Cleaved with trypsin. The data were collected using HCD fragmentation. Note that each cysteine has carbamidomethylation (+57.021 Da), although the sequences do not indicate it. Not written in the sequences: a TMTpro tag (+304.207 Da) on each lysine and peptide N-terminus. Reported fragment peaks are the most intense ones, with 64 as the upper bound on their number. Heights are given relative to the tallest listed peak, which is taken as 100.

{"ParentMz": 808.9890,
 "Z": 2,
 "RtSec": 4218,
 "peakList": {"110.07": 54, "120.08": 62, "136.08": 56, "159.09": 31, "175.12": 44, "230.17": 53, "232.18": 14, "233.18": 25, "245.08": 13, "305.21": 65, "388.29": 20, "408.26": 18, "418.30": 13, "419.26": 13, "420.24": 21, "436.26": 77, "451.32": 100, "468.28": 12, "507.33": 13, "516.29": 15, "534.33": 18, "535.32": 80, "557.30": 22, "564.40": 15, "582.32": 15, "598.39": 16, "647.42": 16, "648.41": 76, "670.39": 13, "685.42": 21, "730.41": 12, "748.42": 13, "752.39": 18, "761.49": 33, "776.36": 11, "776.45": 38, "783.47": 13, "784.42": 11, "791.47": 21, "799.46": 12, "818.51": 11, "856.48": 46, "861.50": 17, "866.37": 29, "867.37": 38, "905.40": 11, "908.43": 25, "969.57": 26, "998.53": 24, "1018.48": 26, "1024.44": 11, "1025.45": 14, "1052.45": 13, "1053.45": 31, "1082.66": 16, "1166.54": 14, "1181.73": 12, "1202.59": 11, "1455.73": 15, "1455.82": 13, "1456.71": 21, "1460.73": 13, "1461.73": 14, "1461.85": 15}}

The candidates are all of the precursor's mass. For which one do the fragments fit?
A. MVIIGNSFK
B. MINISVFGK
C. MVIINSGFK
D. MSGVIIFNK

It is A, MVIIGNSFK. Compare the matched b and y ions: 13 for A, 3 for B, 10 for C and 3 for D.

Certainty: high, 99%
Fragment assignments: 451.32 = y1, 535.32 = b2, 436.26 = b1, 648.41 = b3, 305.21 = intact tag, 120.08 = immonium F, 856.48 = y5, 761.49 = b4, 969.57 = y6, 685.42 = y3, 408.26 = a1, 598.39 = y2, 1082.66 = y7, 507.33 = a2, 1181.73 = y8, 799.46 = y4, 818.51 = b5